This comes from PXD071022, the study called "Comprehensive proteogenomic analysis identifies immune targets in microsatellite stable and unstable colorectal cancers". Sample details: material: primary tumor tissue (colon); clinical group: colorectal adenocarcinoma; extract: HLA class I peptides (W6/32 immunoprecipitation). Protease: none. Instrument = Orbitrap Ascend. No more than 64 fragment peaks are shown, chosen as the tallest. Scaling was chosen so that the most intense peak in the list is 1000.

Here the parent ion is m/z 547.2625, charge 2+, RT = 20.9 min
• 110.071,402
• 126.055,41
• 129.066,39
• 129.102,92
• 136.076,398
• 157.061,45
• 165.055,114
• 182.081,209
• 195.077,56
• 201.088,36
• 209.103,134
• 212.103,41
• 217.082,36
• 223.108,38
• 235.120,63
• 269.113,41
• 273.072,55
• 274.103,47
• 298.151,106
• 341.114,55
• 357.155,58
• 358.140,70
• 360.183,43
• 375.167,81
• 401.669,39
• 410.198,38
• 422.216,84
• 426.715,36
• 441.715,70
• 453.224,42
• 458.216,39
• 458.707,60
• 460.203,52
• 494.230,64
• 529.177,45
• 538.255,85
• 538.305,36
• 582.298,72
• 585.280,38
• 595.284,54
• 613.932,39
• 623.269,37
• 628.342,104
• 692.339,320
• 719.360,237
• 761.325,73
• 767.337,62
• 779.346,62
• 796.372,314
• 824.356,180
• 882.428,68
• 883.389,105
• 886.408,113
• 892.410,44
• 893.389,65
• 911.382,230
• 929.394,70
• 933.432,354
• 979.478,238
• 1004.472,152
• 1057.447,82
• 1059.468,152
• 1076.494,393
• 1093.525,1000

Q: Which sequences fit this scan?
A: NPYHNAVHAA
Probability: 0.99
Next best: none

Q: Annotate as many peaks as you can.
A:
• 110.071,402 imm H
• 126.055,41 ?
• 129.066,39 ?
• 129.102,92 ?
• 136.076,398 imm Y
• 157.061,45 ?
• 165.055,114 ?
• 182.081,209 ?
• 195.077,56 b2-NH3
• 201.088,36 ?
• 209.103,134 internal-HA
• 212.103,41 b2
• 217.082,36 ?
• 223.108,38 ?
• 235.120,63 ?
• 269.113,41 ?
• 273.072,55 ?
• 274.103,47 ?
• 298.151,106 y3
• 341.114,55 ?
• 357.155,58 b3-H2O
• 358.140,70 b3-NH3
• 360.183,43 y7++
• 375.167,81 b3
• 401.669,39 ?
• 410.198,38 ?
• 422.216,84 internal-HNAV
• 426.715,36 ?
• 441.715,70 y8++
• 453.224,42 ?
• 458.216,39 b8-H2O++
• 458.707,60 b8-NH3++
• 460.203,52 ?
• 494.230,64 b9-NH3++
• 529.177,45 ?
• 538.255,85 parent-H2O++
• 538.305,36 ?
• 582.298,72 y6
• 585.280,38 ?
• 595.284,54 ?
• 613.932,39 ?
• 623.269,37 ?
• 628.342,104 ?
• 692.339,320 ?
• 719.360,237 y7
• 761.325,73 ?
• 767.337,62 ?
• 779.346,62 b7-NH3
• 796.372,314 b7
• 824.356,180 ?
• 882.428,68 y8
• 883.389,105 ?
• 886.408,113 ?
• 892.410,44 ?
• 893.389,65 ?
• 911.382,230 ?
• 929.394,70 ?
• 933.432,354 b8
• 979.478,238 y9
• 1004.472,152 b9
• 1057.447,82 ?
• 1059.468,152 ?
• 1076.494,393 ?
• 1093.525,1000 parent

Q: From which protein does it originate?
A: High affinity 3',5'-cyclic-AMP phosphodiesterase 7A (PDE7A, Q13946), residues 209 to 218 (shared; other genes: 1).

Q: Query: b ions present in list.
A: b2, b3, b7, b8 and b9.

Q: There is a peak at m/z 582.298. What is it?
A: The peak at m/z 582.298 comes from y6, that is, the last 6 residues (NAVHAA), charge 1+.

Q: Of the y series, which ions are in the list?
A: y3, y6, y7, y8 and y9.